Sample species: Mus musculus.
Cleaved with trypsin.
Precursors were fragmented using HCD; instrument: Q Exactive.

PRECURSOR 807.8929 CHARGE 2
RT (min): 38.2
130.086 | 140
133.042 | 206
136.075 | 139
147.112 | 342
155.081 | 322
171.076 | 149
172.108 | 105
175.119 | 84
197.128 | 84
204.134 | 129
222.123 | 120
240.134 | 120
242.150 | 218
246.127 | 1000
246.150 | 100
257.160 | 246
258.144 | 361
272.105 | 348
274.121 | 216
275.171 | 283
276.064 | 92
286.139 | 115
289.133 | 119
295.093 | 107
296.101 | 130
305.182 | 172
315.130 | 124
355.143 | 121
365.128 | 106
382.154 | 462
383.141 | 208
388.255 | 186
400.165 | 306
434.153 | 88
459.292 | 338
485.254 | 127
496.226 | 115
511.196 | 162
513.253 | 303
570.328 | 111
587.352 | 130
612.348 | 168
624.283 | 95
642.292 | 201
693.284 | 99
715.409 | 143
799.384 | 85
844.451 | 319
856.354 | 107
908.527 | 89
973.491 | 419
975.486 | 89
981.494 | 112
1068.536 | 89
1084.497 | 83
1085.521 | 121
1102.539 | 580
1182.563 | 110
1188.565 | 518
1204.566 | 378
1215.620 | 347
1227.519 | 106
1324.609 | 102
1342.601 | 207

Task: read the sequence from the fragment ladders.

The precursor m/z of 807.8929 at charge 2+ translates to a neutral mass of 1613.771 Da.

y ions: C-terminus first, starting mass water plus a proton (19.018):
y1 147.112: +128.094 = K
y2 275.171: +128.059 = Q
y3 388.255: +113.084 = L/I
y4 459.292: +71.037 = A
y5 587.352: +128.060 = Q
y6 715.409: +128.057 = Q
y7 844.451: +129.042 = E
y8 973.491: +129.040 = E
y9 1102.539: +129.048 = E
y10 1215.620: +113.081 = L/I
Spacing between the final y ion and MH+: 399.16 = residues left unassigned

Reading the b ions from the N-terminus, with a proton (1.007) as the start:
b2 289.133: +288.126 = a mass that would fit C(+57.02) + K
b3 400.165: +111.032 = Q(-17.03)
b4 513.253: +113.088 = L/I
b5 642.292: +129.039 = E
b ion 1227.519: +585.227 = residues left unassigned
From the final b ion to the full peptide (MH+, water subtracted): 369.25 = residues left unassigned

From these steps alone: [288.126 Da]Q[-17.0265]LEEEQQALQK. Leu and Ile weigh the same, so both are written L.

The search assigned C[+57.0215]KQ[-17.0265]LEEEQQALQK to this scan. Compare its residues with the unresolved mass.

288.126 Da is C[+57.0215]K, whose residues add up to 288.126.
Total: 1613.772 Da calculated, 1613.771 Da from the precursor.

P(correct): 90%
Labelled peaks: 147.112 is y1 | 275.171 is y2 | 388.255 is y3 | 459.292 is y4 | 587.352 is y5 | 715.409 is y6 | 844.451 is y7 | 973.491 is y8 | 1102.539 is y9 | 1215.620 is y10 | 289.133 is b2 | 400.165 is b3 | 513.253 is b4 | 642.292 is b5 | 1227.519 is b10 | 130.086 is y1-NH3 | 257.160 is y2-H2O | 258.144 is y2-NH3 | 570.328 is y5-NH3 | 1085.521 is y9-NH3 | 272.105 is b2-NH3 | 382.154 is b3-H2O | 383.141 is b3-NH3 | 496.226 is b4-NH3 | 624.283 is b5-H2O | 133.042 is a1 | 485.254 is a4 | 799.384 is parent-NH3 2+ | 240.134 is internal KQ[-17.0265] | 242.150 is internal LQ